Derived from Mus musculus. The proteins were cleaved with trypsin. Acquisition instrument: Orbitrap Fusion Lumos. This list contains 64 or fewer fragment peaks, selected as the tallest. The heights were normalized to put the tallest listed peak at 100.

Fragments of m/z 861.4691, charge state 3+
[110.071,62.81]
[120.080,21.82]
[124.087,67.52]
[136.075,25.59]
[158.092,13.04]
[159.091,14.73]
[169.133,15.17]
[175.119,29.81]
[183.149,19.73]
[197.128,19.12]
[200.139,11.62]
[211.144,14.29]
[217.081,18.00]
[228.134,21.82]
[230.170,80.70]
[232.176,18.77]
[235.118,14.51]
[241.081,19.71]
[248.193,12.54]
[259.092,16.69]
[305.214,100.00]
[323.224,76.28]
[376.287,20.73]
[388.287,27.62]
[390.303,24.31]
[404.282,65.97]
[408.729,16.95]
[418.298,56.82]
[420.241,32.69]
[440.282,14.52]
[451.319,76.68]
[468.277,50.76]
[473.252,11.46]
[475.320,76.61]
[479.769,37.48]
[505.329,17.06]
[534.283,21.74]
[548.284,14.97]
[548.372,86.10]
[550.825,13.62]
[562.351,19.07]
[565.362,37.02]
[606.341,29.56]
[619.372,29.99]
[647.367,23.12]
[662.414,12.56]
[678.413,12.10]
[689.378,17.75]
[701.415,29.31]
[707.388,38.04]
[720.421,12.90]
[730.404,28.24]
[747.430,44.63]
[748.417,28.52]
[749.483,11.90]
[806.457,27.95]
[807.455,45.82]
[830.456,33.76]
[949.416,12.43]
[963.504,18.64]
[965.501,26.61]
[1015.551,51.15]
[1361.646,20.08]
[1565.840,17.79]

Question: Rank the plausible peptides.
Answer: [+304.2071]-LSGGQSEEEASINLNAINK[+304.2071] (99%)

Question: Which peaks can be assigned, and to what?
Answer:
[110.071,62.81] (none)
[120.080,21.82] (none)
[124.087,67.52] (none)
[136.075,25.59] (none)
[158.092,13.04] (none)
[159.091,14.73] (none)
[169.133,15.17] (none)
[175.119,29.81] (none)
[183.149,19.73] (none)
[197.128,19.12] (none)
[200.139,11.62] (none)
[211.144,14.29] (none)
[217.081,18.00] (none)
[228.134,21.82] (none)
[230.170,80.70] (none)
[232.176,18.77] (none)
[235.118,14.51] (none)
[241.081,19.71] (none)
[248.193,12.54] (none)
[259.092,16.69] (none)
[305.214,100.00] (tag ion)
[323.224,76.28] (none)
[376.287,20.73] (none)
[388.287,27.62] (none)
[390.303,24.31] (a1)
[404.282,65.97] (none)
[408.729,16.95] (none)
[418.298,56.82] (b1)
[420.241,32.69] (none)
[440.282,14.52] (none)
[451.319,76.68] (y1)
[468.277,50.76] (none)
[473.252,11.46] (none)
[475.320,76.61] (none)
[479.769,37.48] (none)
[505.329,17.06] (b2)
[534.283,21.74] (none)
[548.284,14.97] (none)
[548.372,86.10] (none)
[550.825,13.62] (none)
[562.351,19.07] (b3)
[565.362,37.02] (y2)
[606.341,29.56] (none)
[619.372,29.99] (b4)
[647.367,23.12] (none)
[662.414,12.56] (none)
[678.413,12.10] (none)
[689.378,17.75] (none)
[701.415,29.31] (none)
[707.388,38.04] (none)
[720.421,12.90] (none)
[730.404,28.24] (b5-NH3)
[747.430,44.63] (b5)
[748.417,28.52] (none)
[749.483,11.90] (y4)
[806.457,27.95] (none)
[807.455,45.82] (none)
[830.456,33.76] (none)
[949.416,12.43] (none)
[963.504,18.64] (b7)
[965.501,26.61] (none)
[1015.551,51.15] (none)
[1361.646,20.08] (b11-H2O)
[1565.840,17.79] (none)

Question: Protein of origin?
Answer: Fructose-bisphosphate aldolase A (Aldoa, P05064), residues 271 to 289 (other genes whose proteins hold it: 2).